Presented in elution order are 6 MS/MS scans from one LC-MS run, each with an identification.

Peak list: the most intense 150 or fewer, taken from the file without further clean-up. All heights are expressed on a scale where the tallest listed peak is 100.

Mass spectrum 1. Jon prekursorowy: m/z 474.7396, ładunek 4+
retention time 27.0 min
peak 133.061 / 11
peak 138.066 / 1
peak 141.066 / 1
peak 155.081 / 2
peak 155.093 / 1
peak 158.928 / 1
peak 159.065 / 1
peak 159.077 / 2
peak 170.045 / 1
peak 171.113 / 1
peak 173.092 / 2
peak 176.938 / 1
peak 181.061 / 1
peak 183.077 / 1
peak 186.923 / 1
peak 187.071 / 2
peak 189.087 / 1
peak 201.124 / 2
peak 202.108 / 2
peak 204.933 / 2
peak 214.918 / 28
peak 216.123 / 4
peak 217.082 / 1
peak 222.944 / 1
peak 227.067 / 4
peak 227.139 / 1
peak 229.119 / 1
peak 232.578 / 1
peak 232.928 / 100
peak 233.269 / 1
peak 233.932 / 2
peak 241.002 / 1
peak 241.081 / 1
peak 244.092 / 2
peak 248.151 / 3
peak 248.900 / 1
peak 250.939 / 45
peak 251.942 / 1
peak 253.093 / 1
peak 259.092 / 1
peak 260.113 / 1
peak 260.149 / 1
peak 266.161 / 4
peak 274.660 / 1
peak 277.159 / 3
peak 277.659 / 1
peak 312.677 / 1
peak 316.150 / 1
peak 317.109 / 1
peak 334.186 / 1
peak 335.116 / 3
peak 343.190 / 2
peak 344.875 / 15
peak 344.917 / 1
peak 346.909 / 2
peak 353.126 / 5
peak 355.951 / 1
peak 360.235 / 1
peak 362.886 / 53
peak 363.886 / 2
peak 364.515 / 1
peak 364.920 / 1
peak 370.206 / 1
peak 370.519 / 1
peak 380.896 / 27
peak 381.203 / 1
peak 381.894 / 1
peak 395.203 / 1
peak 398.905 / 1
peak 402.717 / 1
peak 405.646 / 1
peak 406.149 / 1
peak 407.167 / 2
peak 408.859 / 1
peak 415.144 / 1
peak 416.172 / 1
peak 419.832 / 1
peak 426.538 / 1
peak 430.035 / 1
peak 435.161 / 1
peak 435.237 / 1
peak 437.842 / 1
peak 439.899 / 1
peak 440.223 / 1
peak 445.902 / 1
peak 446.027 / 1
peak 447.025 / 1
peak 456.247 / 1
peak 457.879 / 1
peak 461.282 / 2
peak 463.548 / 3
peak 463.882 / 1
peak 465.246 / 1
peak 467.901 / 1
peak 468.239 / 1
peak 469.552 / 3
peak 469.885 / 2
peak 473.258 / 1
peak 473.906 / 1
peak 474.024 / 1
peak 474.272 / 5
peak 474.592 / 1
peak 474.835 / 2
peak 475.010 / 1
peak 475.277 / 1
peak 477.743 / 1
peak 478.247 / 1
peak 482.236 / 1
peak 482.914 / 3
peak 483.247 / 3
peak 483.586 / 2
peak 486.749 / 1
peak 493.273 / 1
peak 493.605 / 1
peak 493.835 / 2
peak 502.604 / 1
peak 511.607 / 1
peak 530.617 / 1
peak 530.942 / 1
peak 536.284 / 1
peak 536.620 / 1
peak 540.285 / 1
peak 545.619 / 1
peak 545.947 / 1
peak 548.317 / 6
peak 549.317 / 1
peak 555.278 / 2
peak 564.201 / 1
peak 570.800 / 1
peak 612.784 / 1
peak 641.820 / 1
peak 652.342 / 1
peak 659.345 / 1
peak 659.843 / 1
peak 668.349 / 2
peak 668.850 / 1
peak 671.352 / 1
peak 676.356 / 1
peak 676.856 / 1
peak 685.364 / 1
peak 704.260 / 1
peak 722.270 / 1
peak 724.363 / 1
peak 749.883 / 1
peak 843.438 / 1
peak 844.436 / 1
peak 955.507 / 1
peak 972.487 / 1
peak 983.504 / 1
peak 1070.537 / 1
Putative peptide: HKSEVAHRFKDLGEEN (90%)
Calculated mass: 1894.9286 Da; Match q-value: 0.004; From protein: Albumin (ALB, P02768)
Peaks accounted for: y1 133.06, b2 266.16, b2-H2O 248.15, b11^2+ 668.35, y2-H2O 244.09, b6 652.34, b4 482.24, b13^3+ 502.60, b14^3+ 545.62, b11^2+ iso1 668.85, b11-H2O^2+ 659.35, b11-H2O^2+ iso1 659.84, b11^3+ 445.90, b7^2+ 395.20
Likely interfering peptide: EADHEGTHSTKRG (3+), giving y3 360.24, y4 461.28, y5 548.32, y8 843.44, y9 972.49

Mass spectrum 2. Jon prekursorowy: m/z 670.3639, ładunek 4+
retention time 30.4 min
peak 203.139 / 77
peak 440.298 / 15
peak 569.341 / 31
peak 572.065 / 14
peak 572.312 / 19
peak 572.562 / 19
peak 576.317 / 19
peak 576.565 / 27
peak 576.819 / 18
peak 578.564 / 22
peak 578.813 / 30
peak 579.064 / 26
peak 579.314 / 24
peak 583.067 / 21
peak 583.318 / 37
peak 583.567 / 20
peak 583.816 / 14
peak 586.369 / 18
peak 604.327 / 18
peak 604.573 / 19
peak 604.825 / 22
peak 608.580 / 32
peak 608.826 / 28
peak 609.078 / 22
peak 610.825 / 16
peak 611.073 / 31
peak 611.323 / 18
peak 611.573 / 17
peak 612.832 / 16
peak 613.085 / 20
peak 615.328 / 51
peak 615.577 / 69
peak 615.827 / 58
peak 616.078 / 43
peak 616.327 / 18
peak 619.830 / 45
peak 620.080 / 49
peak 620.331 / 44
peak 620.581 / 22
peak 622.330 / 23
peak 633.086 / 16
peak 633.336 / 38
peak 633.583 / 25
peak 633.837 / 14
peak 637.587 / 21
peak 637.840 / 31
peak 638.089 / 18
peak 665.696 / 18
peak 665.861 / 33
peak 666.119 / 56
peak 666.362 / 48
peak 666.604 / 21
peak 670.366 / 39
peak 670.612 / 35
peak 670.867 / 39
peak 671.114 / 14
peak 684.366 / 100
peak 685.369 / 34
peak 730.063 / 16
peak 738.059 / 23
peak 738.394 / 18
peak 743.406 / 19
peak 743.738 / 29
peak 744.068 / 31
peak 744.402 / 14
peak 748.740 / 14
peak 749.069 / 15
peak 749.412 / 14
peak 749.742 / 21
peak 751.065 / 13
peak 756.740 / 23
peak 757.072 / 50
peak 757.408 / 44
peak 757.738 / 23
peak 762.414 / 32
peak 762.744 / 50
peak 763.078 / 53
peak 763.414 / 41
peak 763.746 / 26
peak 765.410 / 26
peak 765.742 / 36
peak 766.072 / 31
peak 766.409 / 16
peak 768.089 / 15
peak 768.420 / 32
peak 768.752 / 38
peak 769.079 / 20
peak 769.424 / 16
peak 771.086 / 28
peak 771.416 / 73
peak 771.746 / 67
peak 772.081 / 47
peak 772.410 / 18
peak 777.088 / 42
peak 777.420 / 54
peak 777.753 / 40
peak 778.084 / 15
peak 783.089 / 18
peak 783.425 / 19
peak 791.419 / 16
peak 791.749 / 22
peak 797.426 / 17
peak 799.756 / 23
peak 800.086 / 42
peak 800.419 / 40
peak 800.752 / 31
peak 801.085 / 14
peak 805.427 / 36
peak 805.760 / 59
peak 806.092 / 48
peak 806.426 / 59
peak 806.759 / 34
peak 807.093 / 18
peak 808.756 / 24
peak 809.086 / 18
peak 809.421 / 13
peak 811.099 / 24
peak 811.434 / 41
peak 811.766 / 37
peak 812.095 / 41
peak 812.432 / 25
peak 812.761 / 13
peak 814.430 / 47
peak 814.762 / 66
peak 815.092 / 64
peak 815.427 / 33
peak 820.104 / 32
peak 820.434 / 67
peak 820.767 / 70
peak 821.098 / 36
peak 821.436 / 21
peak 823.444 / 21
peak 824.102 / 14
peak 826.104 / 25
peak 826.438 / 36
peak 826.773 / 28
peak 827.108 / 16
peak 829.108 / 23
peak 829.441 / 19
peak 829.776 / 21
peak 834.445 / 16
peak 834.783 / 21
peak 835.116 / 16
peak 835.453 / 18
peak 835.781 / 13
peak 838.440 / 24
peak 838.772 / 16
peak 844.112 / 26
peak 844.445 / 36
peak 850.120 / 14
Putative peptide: ALVREDRGGRRVHRFQSPAGTEAL (90%)
Calculated mass: 2677.4273 Da; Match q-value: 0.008; From protein: Alpha-1B-glycoprotein (A1BG, P04217)
Peaks accounted for: b6 684.37, y2 203.14, b6-H2O 666.36, p^4+ 670.37, p^4+ iso2 670.87, b22^3+ iso1 826.44, p^4+ iso1 670.61, b6 iso1 685.37, p-H2O^4+ 665.86, b5 569.34, b22^3+ iso2 826.77, b22^3+ 826.10, b7-NH3 823.44, b21^3+ iso1 783.43, b13-NH3^2+ 743.41, b21^3+ 783.09, y18^3+ 665.70, b22^3+ iso3 827.11, b4 440.30, p^4+ iso3 671.11

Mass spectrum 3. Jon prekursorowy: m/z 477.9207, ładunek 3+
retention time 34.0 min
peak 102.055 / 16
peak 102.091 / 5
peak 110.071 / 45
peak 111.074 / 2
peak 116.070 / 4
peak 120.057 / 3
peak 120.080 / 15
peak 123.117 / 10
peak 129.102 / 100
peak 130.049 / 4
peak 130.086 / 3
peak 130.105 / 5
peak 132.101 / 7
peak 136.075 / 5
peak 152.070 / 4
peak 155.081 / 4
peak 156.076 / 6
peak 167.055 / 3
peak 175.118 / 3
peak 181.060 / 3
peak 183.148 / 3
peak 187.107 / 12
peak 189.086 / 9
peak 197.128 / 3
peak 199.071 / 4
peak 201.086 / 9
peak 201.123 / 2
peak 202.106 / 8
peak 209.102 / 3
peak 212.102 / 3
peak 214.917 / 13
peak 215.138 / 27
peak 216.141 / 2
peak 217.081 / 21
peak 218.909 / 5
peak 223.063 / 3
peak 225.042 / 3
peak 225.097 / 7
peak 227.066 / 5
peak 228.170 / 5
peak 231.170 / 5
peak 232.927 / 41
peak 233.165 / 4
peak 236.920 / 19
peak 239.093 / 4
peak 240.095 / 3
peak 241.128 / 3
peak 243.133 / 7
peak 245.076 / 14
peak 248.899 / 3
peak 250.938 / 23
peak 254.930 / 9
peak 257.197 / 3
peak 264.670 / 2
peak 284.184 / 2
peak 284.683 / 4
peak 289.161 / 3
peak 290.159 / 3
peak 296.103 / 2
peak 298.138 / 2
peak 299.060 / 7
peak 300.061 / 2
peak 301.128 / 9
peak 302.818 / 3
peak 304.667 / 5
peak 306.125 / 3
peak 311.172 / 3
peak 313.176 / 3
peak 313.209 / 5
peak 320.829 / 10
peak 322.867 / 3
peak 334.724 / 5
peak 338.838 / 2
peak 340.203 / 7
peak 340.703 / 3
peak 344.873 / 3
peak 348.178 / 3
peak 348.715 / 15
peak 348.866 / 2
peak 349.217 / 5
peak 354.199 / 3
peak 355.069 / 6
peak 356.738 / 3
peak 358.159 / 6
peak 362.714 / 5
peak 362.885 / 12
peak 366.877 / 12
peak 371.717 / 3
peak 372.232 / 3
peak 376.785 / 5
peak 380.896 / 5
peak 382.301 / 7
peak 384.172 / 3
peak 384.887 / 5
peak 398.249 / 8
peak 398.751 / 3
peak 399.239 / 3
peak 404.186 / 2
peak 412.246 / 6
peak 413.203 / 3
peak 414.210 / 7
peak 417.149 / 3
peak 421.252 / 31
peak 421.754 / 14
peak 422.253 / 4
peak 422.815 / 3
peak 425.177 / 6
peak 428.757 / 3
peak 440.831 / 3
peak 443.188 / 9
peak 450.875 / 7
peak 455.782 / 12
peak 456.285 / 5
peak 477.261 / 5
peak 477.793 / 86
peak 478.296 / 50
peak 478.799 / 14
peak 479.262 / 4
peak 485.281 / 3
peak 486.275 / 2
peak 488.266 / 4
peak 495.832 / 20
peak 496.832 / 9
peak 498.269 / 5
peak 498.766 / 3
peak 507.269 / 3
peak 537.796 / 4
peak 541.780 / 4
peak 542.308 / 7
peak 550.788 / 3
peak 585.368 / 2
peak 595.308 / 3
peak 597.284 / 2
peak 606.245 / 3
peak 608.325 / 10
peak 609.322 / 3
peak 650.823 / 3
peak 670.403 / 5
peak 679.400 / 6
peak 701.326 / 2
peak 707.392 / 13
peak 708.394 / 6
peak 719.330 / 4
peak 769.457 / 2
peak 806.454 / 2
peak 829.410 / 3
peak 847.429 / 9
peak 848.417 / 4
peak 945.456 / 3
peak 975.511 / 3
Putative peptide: LEDVKKLYHSEA (99%)
Calculated mass: 1430.7405 Da; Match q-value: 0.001; From protein: Alpha-1-antitrypsin (SERPINA1, P01009)
Peaks accounted for: immonium H 110.07, a2 215.14, immonium E 102.06, y2-H2O 201.09, y4 443.19, y7 847.43, b2 243.13, y4-H2O 425.18, b3 358.16, immonium Y 136.08, y8^2+ 488.27, y6 719.33, y9^2+ 537.80, y8 975.51, y10^2+ 595.31, y7-H2O 829.41, y3 306.13, y11-H2O^2+ 650.82, y5 606.25, y6-H2O 701.33, b8-H2O^2+ 486.28, a2 iso1 216.14, immonium H iso1 111.07

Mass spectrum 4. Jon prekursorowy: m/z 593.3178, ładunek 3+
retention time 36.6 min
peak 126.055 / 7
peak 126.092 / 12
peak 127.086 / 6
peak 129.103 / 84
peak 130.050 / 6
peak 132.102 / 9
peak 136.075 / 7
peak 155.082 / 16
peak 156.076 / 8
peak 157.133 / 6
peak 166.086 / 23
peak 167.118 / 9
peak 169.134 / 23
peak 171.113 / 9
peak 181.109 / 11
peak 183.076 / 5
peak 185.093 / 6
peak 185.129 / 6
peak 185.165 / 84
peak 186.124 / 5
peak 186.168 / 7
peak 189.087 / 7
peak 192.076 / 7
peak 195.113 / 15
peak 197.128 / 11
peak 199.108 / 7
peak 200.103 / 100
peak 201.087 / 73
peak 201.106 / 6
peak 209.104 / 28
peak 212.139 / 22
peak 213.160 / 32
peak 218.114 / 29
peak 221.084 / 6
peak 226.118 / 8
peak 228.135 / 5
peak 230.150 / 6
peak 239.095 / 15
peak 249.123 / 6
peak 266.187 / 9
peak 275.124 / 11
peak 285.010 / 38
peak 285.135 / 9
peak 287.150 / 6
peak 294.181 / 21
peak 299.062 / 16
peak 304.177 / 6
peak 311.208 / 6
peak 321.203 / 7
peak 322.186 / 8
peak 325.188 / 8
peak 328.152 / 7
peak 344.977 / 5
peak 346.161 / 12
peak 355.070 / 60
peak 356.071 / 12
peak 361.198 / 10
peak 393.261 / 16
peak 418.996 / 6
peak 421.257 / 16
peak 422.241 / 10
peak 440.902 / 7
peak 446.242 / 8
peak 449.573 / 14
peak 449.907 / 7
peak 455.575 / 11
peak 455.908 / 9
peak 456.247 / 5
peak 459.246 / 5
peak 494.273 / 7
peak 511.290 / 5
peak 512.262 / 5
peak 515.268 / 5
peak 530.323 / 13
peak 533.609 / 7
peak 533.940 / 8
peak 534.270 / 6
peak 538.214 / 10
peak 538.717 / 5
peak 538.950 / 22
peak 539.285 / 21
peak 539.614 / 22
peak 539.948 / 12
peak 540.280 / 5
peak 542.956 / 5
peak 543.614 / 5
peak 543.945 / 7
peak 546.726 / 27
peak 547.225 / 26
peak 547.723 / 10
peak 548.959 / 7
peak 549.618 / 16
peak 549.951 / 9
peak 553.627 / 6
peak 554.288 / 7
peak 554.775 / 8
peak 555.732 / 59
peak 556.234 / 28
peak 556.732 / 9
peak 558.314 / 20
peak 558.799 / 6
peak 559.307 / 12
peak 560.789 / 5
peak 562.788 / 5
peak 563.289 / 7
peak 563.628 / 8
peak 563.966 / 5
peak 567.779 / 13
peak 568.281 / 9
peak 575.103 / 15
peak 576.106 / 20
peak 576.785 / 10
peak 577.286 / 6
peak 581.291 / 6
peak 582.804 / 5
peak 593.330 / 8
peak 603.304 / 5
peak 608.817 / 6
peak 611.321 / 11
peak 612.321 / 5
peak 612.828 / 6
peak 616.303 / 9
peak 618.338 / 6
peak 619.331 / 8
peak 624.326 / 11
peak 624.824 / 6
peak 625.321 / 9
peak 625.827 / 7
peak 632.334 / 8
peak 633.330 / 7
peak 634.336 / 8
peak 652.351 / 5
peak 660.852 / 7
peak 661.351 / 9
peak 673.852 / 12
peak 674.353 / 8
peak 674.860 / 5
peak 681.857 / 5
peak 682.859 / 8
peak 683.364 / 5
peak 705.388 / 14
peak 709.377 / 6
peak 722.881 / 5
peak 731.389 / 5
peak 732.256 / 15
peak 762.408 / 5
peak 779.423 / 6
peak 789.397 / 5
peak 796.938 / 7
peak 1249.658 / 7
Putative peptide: VLAHHFGKEFTPPVQA (90%)
Calculated mass: 1776.9311 Da; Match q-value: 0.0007; From protein: Hemoglobin subunit beta (HBB, P68871)
Peaks accounted for: y2-H2O 200.10, a2 185.17, y2-NH3 201.09, b2 213.16, y2 218.11, internal PPV 294.18, b5 558.31, b4 421.26, a4 393.26, b6 705.39, a5 530.32, b12-H2O^2+ 673.85, internal AHH 346.16, internal PPVQ 422.24, b3-H2O 266.19, b11-H2O^2+ 625.32, internal PVQ 325.19, internal LAH 322.19, b12-H2O^2+ iso1 674.35, b12^2+ 682.86, b11^2+ 634.34, b11-H2O 1249.66, a2 iso1 186.17, b11-H2O^2+ iso1 625.83, y2-H2O iso1 201.11, b13-NH3^2+ 722.88, y5 511.29, b7 762.41, b12^2+ iso1 683.36, internal LAHH 459.25, b13^2+ 731.39, b12-H2O^2+ iso2 674.86

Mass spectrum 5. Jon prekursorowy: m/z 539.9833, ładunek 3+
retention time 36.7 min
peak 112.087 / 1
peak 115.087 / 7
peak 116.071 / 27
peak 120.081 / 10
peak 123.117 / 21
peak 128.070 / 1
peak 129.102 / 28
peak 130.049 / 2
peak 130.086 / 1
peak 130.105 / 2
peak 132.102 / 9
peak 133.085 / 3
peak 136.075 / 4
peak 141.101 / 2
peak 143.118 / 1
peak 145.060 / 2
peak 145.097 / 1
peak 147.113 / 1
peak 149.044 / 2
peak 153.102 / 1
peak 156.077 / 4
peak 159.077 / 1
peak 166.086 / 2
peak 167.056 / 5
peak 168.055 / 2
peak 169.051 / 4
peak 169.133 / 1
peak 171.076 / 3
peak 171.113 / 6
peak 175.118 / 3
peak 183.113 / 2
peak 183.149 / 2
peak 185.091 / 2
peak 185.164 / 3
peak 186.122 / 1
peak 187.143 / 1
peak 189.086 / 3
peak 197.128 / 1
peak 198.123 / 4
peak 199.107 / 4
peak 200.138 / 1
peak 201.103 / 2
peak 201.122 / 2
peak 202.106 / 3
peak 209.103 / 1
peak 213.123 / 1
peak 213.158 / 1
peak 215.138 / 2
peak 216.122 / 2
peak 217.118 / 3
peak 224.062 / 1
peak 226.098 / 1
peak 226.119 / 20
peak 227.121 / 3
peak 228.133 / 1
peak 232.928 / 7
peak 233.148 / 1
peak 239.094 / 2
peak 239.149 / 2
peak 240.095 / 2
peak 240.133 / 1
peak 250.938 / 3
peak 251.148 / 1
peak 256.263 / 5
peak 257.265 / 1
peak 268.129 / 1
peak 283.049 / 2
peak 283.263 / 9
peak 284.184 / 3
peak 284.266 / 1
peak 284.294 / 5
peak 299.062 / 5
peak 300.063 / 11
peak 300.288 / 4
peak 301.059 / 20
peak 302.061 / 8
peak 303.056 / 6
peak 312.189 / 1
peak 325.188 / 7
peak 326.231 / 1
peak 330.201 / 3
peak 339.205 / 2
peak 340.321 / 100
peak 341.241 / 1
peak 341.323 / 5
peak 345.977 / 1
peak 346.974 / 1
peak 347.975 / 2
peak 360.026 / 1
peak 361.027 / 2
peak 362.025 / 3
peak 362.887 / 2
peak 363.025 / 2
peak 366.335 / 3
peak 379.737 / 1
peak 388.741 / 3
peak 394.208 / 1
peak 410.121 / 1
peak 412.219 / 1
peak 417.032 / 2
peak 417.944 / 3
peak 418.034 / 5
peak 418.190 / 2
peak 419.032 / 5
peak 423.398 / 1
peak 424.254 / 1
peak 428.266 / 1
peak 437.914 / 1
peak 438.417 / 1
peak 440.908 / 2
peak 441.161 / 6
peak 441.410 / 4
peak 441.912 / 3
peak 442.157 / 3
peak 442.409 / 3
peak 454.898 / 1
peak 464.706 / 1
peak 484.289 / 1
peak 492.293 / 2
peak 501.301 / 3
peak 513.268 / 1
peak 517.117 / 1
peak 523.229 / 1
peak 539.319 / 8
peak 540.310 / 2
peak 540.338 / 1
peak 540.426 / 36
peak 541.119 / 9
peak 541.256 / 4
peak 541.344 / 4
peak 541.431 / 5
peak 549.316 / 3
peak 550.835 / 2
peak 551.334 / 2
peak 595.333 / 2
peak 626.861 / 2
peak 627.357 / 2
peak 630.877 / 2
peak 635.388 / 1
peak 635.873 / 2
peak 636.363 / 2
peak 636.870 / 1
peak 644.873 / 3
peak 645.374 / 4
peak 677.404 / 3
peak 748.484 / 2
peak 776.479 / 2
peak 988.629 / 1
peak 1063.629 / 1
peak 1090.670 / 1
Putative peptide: RYTKKVPQVSTPTL (90%)
Calculated mass: 1616.9250 Da; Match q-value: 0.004; From protein: Albumin (ALB, P02768)
Peaks accounted for: y1 132.10, immonium Y 136.08, b11^2+ iso1 645.37, b11^2+ 644.87, y3 330.20, b8^2+ 501.30, b3-H2O^2+ 202.11, b4 549.32, b5 677.40, b6^2+ 388.74, b11-H2O^2+ 635.87, b11-NH3^2+ 636.36, a6 748.48, b8-H2O^2+ 492.29, b6 776.48, b5^2+ 339.21, y2-H2O 215.14, b9^2+ iso1 551.33, b9^2+ 550.84, immonium R-NH3 112.09, y2 233.15, b11-NH3^2+ iso1 636.87, y3-H2O 312.19, b7-H2O^2+ 428.27, b6-H2O^2+ 379.74

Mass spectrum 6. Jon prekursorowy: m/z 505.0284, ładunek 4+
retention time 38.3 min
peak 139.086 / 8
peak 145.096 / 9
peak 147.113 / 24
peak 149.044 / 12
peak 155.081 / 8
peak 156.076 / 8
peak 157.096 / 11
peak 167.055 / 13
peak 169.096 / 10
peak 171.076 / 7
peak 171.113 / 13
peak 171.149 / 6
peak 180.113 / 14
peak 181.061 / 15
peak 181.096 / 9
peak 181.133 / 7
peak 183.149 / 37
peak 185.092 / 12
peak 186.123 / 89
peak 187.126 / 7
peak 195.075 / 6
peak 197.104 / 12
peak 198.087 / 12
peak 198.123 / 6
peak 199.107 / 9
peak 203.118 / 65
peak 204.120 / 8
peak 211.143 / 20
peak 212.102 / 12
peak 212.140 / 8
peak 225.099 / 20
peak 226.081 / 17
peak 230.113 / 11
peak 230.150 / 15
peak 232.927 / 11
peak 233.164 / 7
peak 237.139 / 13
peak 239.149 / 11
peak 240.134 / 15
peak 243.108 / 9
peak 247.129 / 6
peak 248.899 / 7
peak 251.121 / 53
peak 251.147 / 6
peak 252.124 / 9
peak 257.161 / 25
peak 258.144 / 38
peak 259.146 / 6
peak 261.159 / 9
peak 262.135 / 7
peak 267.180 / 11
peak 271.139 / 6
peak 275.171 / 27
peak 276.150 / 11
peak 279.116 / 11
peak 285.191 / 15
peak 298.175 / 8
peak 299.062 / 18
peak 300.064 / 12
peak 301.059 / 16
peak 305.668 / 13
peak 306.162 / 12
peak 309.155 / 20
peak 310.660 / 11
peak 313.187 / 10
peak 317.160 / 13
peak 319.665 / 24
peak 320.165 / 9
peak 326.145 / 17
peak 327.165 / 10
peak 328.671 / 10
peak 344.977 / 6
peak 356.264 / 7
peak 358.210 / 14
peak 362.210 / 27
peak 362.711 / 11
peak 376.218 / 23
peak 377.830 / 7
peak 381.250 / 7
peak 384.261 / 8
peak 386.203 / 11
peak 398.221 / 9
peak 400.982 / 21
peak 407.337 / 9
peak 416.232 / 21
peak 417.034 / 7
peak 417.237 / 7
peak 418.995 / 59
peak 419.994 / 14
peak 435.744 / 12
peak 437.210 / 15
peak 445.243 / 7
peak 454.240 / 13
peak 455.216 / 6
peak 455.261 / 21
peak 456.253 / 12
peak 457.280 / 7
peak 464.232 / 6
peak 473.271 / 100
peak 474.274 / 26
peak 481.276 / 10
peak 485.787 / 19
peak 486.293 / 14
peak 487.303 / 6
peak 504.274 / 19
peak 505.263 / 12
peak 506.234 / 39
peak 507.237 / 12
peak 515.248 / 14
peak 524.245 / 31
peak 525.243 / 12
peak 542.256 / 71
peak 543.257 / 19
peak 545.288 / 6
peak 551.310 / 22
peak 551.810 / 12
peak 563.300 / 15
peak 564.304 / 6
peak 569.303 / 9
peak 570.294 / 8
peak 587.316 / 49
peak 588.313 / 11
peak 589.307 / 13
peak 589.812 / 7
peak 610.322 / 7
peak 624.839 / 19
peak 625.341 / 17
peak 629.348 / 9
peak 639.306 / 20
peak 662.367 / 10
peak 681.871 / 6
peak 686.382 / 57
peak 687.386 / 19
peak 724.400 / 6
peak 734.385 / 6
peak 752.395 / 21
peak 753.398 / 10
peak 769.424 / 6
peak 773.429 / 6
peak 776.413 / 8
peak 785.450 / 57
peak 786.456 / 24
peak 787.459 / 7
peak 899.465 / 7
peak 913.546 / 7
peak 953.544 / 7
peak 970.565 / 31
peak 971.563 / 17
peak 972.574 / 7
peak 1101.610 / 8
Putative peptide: QNTKSPLFMGKVVNPTQK (99%)
Calculated mass: 2016.0826 Da; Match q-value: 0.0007; From protein: Alpha-1-antitrypsin (SERPINA1, P01009)
Peaks accounted for: y4 473.27, internal GK 186.12, b5-NH3 542.26, y7 785.45, y6 686.38, internal FM-CO 251.12, y5 587.32, y2-NH3 258.14, internal PL-CO 183.15, y9 970.57, y2 275.17, y4 iso1 474.27, y2-H2O 257.16, y1 147.11, y7 iso1 786.46, b6-H2O^2+ 319.67, y3 376.22, y10^2+ 551.31, b7-NH3 752.40, y4-H2O 455.26, internal MGKV 416.23, b6-NH3 639.31, b2-H2O 225.10, internal PL 211.14, internal PTQ-H2O 309.16, y9^2+ 485.79, b5-NH3 iso1 543.26, y11^2+ 624.84, y6 iso1 687.39, b3-H2O 326.15, y9 iso1 971.56, b2-NH3 226.08, y11^2+ iso1 625.34, internal TK 230.15, internal GKV 285.19, y9^2+ iso1 486.29, y3-H2O 358.21, y4^2+ 237.14, b4-H2O 454.24, internal PT-CO 171.11, internal SP 185.09, internal NP 212.10, y10^2+ iso1 551.81, internal SP-CO 157.10, internal FM 279.12, internal TQ 230.11, internal PTQ 327.17, b7-NH3 iso1 753.40, b6^2+ 328.67, internal KSP 313.19, internal PT-H2O 181.10, internal PT 199.11, b2 243.11, b6-H2O^2+ iso1 320.17, internal FM-CO iso1 252.12, internal LF 261.16, y5-H2O 569.30, internal GKVV 384.26, internal SPL 298.18, y10 1101.61, internal TK-H2O 212.14, y9-NH3 953.54, internal GK iso1 187.13, y8 913.55, y9 iso2 972.57, y7 iso2 787.46, b8-NH3 899.47, internal SPLF 445.24, internal LF-CO 233.16, y8^2+ 457.28, internal MGKV iso1 417.24, internal FMGK 464.23, y14^2+ 773.43, b7 769.42, y2-NH3 iso1 259.15, b5-H2O^2+ 271.14

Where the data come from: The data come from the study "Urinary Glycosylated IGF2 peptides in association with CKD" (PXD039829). Source species: Homo sapiens. Conditions of this sample: material: urine; method: CE-MS/MS, Orbitrap Velos, positive mode, HCD. The peptides were measured without protease digestion.